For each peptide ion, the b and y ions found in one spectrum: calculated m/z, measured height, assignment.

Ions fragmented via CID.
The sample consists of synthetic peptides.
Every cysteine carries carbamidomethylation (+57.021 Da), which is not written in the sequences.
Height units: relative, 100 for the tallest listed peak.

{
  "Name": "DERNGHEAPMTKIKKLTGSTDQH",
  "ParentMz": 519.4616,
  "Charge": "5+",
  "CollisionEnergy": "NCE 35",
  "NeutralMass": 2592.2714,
  "peakList": [[156.077,22.1,"y1"],[200.085,1.4,"y3^2"],[201.093,6.8,"b3^2"],[237.105,0.7,"b6^3"],[245.077,3.5,"b2"],[250.609,9.8,"y4^2"],[258.114,1.6,"b4^2"],[280.119,2.3,"b7^3"],[284.135,34.4,"y2"],[286.625,3.1,"b5^2"],[294.125,2.3,"y5^2"],[329.502,2.2,"y9^3"],[336.149,1.6,"b9^3"],[372.200,2.2,"y10^3"],[373.159,4.3,"y7^2"],[379.830,0.6,"b10^3"],[399.162,12.6,"y3"],[401.178,5.7,"b3"],[409.895,18.2,"y11^3"],[413.512,4.0,"b11^3"],[429.701,2.0,"y8^2"],[452.593,4.6,"y12^3"],[455.194,100.0,"b8^2"],[456.210,20.9,"b12^3"],[486.275,16.8,"y13^3"],[500.210,47.2,"y4"],[503.720,26.8,"b9^2"],[515.221,0.2,"b4"],[557.796,19.2,"y10^2"],[562.307,63.0,"y15^3"],[572.242,22.3,"b5"],[585.986,49.7,"y16^3"],[587.242,42.0,"y5"],[614.338,53.2,"y11^2"],[619.765,29.8,"b11^2"],[629.000,55.5,"y17^3"],[644.263,34.1,"y6"],[650.679,16.0,"b17^3"],[669.686,12.0,"b18^3"],[674.686,13.4,"y18^3"],[678.386,12.5,"y12^2"],[683.812,23.8,"b12^2"],[693.693,11.4,"y19^3"],[698.697,14.6,"b19^3"],[709.301,17.7,"b6"],[728.910,9.9,"y13^2"],[731.708,7.7,"y20^3"],[740.354,6.7,"b13^2"],[745.311,12.6,"y7"],[770.722,25.0,"b21^3"],[783.741,5.4,"y21^3"],[794.430,9.3,"y14^2"],[804.402,3.7,"b14^2"],[813.408,6.5,"b22^3"],[838.344,8.8,"b7"],[842.956,7.6,"y15^2"],[858.395,6.7,"y8"],[868.449,1.6,"b15^2"],[878.475,0.7,"y16^2"],[909.381,21.8,"b8"],[975.515,0.2,"b17^2"],[986.490,2.5,"y9"],[1006.434,0.3,"b9"],[1011.525,0.7,"y18^2"],[1047.542,0.3,"b19^2"],[1098.066,0.2,"b20^2"],[1114.585,0.5,"y10"],[1137.474,1.1,"b10"],[1155.579,0.5,"b21^2"],[1219.608,0.5,"b22^2"],[1227.669,0.1,"y11"],[1238.522,0.6,"b11"],[1239.630,0.8,"y22^2"],[1366.617,0.2,"b12"],[1479.701,0.1,"b13"]]
}

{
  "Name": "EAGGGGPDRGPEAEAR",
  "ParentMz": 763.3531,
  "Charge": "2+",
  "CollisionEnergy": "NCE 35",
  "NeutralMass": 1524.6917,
  "peakList": [[246.156,51.0,"y2"],[258.108,0.2,"b3"],[372.151,0.3,"b5"],[375.199,3.9,"y3"],[429.173,3.1,"b6"],[443.230,51.2,"y8^2"],[446.236,37.3,"y4"],[476.218,0.4,"b11^2"],[500.744,0.3,"y9^2"],[526.226,0.3,"b7"],[540.739,3.5,"b12^2"],[549.270,2.1,"y10^2"],[575.278,1.4,"y5"],[576.257,3.6,"b13^2"],[577.781,2.2,"y11^2"],[606.292,7.1,"y12^2"],[634.803,8.5,"y13^2"],[641.253,16.4,"b8"],[663.313,13.4,"y14^2"],[672.331,15.2,"y6"],[698.832,100.0,"y15^2"],[729.353,56.6,"y7"],[797.354,16.1,"b9"],[854.375,3.0,"b10"],[885.454,27.7,"y8"],[951.428,3.1,"b11"],[1000.481,0.2,"y9"],[1080.470,53.9,"b12"],[1097.533,0.2,"y10"],[1151.508,13.0,"b13"],[1211.576,0.2,"y12"],[1268.598,0.2,"y13"],[1280.550,99.8,"b14"],[1325.619,0.7,"y14"],[1351.587,14.9,"b15"],[1396.656,0.5,"y15"]]
}

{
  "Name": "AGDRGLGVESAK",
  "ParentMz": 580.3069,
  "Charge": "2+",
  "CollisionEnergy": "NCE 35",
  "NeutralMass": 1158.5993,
  "peakList": [[218.150,9.9,"y2"],[244.093,1.1,"b3"],[305.182,43.5,"y3"],[314.164,0.8,"b7^2"],[352.203,0.3,"y7^2"],[363.698,1.6,"b8^2"],[400.194,8.9,"b4"],[428.220,5.4,"b9^2"],[434.225,18.4,"y4"],[457.215,5.5,"b5"],[458.764,94.6,"y9^2"],[471.736,8.6,"b10^2"],[507.254,4.2,"b11^2"],[516.278,9.3,"y10^2"],[533.293,3.6,"y5"],[544.788,4.7,"y11^2"],[570.299,55.5,"b6"],[590.314,15.8,"y6"],[627.321,7.3,"b7"],[703.398,4.1,"y7"],[726.389,42.0,"b8"],[760.420,17.9,"y8"],[855.432,100.0,"b9"],[916.521,1.7,"y9"],[942.464,26.4,"b10"],[1013.501,82.4,"b11"],[1031.548,24.0,"y10"]]
}

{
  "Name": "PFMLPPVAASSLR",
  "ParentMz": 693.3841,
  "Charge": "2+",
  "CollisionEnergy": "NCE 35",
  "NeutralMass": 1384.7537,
  "peakList": [[245.128,9.0,"b2"],[288.203,0.9,"y2"],[352.208,0.1,"y7^2"],[375.235,0.4,"y3"],[376.169,22.8,"b3"],[449.261,6.3,"y9^2"],[462.267,1.8,"y4"],[489.253,28.9,"b4"],[505.803,0.7,"y10^2"],[533.304,2.2,"y5"],[571.324,0.5,"y11^2"],[586.306,3.0,"b5"],[604.341,9.1,"y6"],[644.858,0.3,"y12^2"],[703.410,2.6,"y7"],[782.427,0.9,"b7"],[800.462,3.5,"y8"],[853.464,1.2,"b8"],[897.515,100.0,"y9"],[924.501,0.7,"b9"],[1010.599,8.4,"y10"],[1011.533,1.4,"b10"],[1098.565,0.6,"b11"],[1141.640,8.1,"y11"],[1211.649,0.7,"b12"],[1288.708,0.5,"y12"]]
}

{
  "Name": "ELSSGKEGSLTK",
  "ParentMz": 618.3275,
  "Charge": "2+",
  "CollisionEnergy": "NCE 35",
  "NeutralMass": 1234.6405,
  "peakList": [[243.134,5.5,"b2"],[248.160,8.2,"y2"],[330.166,1.2,"b3"],[361.245,4.1,"y3"],[394.693,0.1,"b8^2"],[410.232,4.5,"y8^2"],[417.198,0.8,"b4"],[438.209,2.9,"b9^2"],[448.277,3.4,"y4"],[453.748,14.1,"y9^2"],[474.219,0.8,"b5"],[494.751,0.1,"b10^2"],[497.264,100.0,"y10^2"],[505.298,24.9,"y5"],[545.275,6.8,"b11^2"],[553.806,29.9,"y11^2"],[602.314,2.9,"b6"],[634.341,24.0,"y6"],[731.357,7.3,"b7"],[762.436,7.7,"y7"],[788.378,1.4,"b8"],[819.457,24.6,"y8"],[875.411,1.1,"b9"],[906.489,23.4,"y9"],[988.495,3.5,"b10"],[993.521,43.5,"y10"],[1089.542,8.2,"b11"],[1106.605,0.8,"y11"]]
}

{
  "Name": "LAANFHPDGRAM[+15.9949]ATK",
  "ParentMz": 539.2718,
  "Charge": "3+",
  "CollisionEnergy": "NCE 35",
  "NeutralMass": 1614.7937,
  "peakList": [[185.128,8.2,"b2"],[248.160,0.5,"y2"],[256.166,2.3,"b3"],[269.139,0.3,"y5^2"],[319.198,0.4,"y3"],[347.189,0.3,"y6^2"],[370.208,2.6,"b4"],[375.700,97.0,"y7^2"],[433.213,10.6,"y8^2"],[462.222,2.9,"b9^2"],[466.233,3.3,"y4"],[481.740,31.8,"y9^2"],[540.273,0.1,"b10^2"],[550.269,15.5,"y10^2"],[623.803,15.6,"y11^2"],[649.309,3.1,"b12^2"],[654.336,8.4,"b6"],[680.825,25.7,"y12^2"],[684.828,9.2,"b13^2"],[693.371,1.8,"y6"],[716.344,100.0,"y13^2"],[735.351,7.9,"b14^2"],[750.393,1.4,"y7"],[751.862,23.6,"y14^2"],[865.420,33.7,"y8"],[866.416,52.7,"b8"],[923.437,0.1,"b9"],[962.472,1.7,"y9"],[1099.531,0.1,"y10"],[1297.611,0.1,"b12"]]
}

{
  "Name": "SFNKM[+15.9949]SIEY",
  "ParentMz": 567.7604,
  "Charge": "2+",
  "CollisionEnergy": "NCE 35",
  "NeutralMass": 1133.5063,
  "peakList": [[182.081,18.5,"y1"],[235.108,61.5,"b2"],[239.126,0.9,"b4^2"],[311.124,14.0,"y2"],[349.151,1.7,"b3"],[356.160,0.2,"b6^2"],[412.702,2.8,"b7^2"],[424.208,4.4,"y3"],[450.710,2.7,"y7^2"],[477.223,100.0,"b8^2"],[477.246,100.0,"b4"],[511.240,1.4,"y4"],[524.244,5.7,"y8^2"],[624.281,3.8,"b5"],[658.275,4.8,"y5"],[711.313,16.2,"b6"],[786.370,5.9,"y6"],[824.397,53.3,"b7"],[900.413,17.8,"y7"],[953.440,49.3,"b8"]]
}

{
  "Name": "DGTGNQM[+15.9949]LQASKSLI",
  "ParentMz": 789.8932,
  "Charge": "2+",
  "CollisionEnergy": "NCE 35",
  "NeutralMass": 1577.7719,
  "peakList": [[245.186,2.3,"y2"],[274.103,1.2,"b3"],[331.125,1.1,"b4"],[332.218,4.5,"y3"],[430.266,0.5,"y8^2"],[445.168,2.6,"b5"],[460.313,20.4,"y4"],[547.345,32.3,"y5"],[573.226,8.0,"b6"],[618.382,39.7,"y6"],[624.288,13.5,"b12^2"],[624.834,13.5,"y11^2"],[653.345,11.8,"y12^2"],[667.804,54.6,"b13^2"],[703.869,12.9,"y13^2"],[720.262,5.1,"b7"],[724.346,100.0,"b14^2"],[732.380,14.0,"y14^2"],[746.441,19.0,"y7"],[833.346,10.6,"b8"],[859.525,13.1,"y8"],[961.404,24.3,"b9"],[1006.560,8.1,"y9"],[1032.442,26.5,"b10"],[1119.474,22.6,"b11"],[1134.619,6.5,"y10"],[1247.568,21.3,"b12"],[1248.662,10.8,"y11"],[1305.683,3.2,"y12"],[1334.600,6.9,"b13"],[1447.685,0.2,"b14"]]
}

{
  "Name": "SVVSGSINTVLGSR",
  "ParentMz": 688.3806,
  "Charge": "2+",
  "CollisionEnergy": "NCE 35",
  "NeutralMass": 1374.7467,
  "peakList": [[262.151,5.7,"y2"],[286.176,11.1,"b3"],[319.172,42.0,"y3"],[373.208,8.3,"b4"],[430.230,2.3,"b5"],[430.253,2.3,"y8^2"],[432.257,47.4,"y4"],[502.280,1.2,"y10^2"],[517.262,4.7,"b6"],[531.325,13.4,"y5"],[545.796,10.1,"y11^2"],[595.330,100.0,"y12^2"],[630.346,9.4,"b7"],[632.373,16.9,"y6"],[744.389,6.4,"b8"],[746.416,46.3,"y7"],[845.436,5.9,"b9"],[859.500,16.4,"y8"],[944.505,14.1,"b10"],[946.532,19.4,"y9"],[1003.553,30.8,"y10"],[1057.589,24.2,"b11"],[1090.585,45.9,"y11"],[1114.610,4.7,"b12"],[1189.654,8.2,"y12"],[1201.642,4.8,"b13"]]
}

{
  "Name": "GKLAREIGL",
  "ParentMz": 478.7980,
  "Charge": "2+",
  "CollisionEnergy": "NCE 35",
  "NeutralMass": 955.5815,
  "peakList": [[186.124,30.2,"b2"],[189.123,8.9,"y2"],[263.677,5.1,"b5^2"],[294.179,3.6,"y5^2"],[299.208,15.4,"b3"],[302.207,3.4,"y3"],[328.198,3.2,"b6^2"],[329.698,0.1,"y6^2"],[384.740,70.6,"b7^2"],[386.240,2.5,"y7^2"],[413.251,68.3,"b8^2"],[431.250,1.4,"y4"],[526.346,5.5,"b5"],[587.351,12.5,"y5"],[655.389,13.4,"b6"],[658.388,58.0,"y6"],[768.473,24.0,"b7"],[771.472,100.0,"y7"],[825.494,10.2,"b8"]]
}

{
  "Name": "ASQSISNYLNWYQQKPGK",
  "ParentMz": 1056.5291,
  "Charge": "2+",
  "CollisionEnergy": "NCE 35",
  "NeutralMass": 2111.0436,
  "peakList": [[301.187,26.1,"y3"],[374.167,7.4,"b4"],[429.282,26.1,"y4"],[487.251,6.4,"b5"],[557.341,23.0,"y5"],[574.283,7.2,"b6"],[631.338,2.0,"y10^2"],[685.399,26.7,"y6"],[688.326,4.1,"b7"],[813.407,61.8,"y13^2"],[848.462,85.0,"y7"],[851.389,21.9,"b8"],[869.949,26.0,"y14^2"],[906.439,5.4,"b15^2"],[964.473,12.0,"b9"],[977.495,20.2,"y16^2"],[983.476,6.2,"b17^2"],[1034.542,68.3,"y8"],[1078.516,9.5,"b10"],[1148.585,100.0,"y9"],[1261.669,72.5,"y10"],[1264.596,30.4,"b11"],[1424.732,39.3,"y11"],[1427.659,18.6,"b12"],[1538.775,31.3,"y12"],[1555.718,8.3,"b13"],[1625.807,68.7,"y13"],[1683.776,19.6,"b14"],[1738.891,3.5,"y14"],[1811.871,30.5,"b15"],[1825.923,3.7,"y15"],[1908.924,0.5,"b16"],[1953.982,0.6,"y16"],[1965.945,1.2,"b17"]]
}

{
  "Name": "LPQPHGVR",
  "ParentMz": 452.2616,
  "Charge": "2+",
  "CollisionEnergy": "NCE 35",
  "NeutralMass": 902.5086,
  "peakList": [[175.119,2.3,"y1"],[211.144,4.0,"b2"],[234.638,6.5,"y4^2"],[274.187,0.9,"y2"],[283.164,0.7,"y5^2"],[287.161,0.1,"b5^2"],[315.672,0.1,"b6^2"],[331.209,6.1,"y3"],[339.203,17.4,"b3"],[347.193,4.8,"y6^2"],[395.720,100.0,"y7^2"],[436.255,1.1,"b4"],[468.268,4.5,"y4"],[565.320,81.7,"y5"],[573.314,2.6,"b5"],[630.336,0.5,"b6"],[693.379,21.6,"y6"],[729.404,3.3,"b7"],[790.432,2.6,"y7"]]
}